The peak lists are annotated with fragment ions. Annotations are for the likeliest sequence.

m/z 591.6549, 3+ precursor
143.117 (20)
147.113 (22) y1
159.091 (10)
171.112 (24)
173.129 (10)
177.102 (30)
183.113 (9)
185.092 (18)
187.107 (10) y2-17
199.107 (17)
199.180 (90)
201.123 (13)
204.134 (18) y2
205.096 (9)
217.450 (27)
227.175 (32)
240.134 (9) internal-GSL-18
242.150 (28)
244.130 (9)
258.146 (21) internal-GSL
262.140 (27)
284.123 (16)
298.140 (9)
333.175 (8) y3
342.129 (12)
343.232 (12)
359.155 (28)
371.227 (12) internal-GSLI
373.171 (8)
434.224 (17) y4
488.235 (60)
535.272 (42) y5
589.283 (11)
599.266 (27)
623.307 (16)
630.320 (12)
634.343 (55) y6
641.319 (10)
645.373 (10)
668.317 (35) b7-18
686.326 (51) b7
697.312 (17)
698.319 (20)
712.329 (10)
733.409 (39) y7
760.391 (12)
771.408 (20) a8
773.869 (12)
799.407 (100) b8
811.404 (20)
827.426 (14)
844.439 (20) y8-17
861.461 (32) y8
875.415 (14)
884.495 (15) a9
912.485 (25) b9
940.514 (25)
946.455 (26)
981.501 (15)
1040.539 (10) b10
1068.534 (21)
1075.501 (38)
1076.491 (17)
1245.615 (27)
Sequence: NRPSSGSLIQVVTTEGK (99%)
Modified residues: none | Formula: C74H129N23O27 | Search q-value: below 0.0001 | Protein: Dihydropteridine reductase (QDPR, Q3T0Z7)

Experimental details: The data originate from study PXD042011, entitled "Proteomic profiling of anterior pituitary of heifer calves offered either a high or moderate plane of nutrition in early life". Sample from Bos taurus. Sample conditions: material: anterior pituitary; time: 21 weeks of age. enzyme=trypsin. For these measurements the instrument was Q Exactive HF and fragmentation was done by HCD.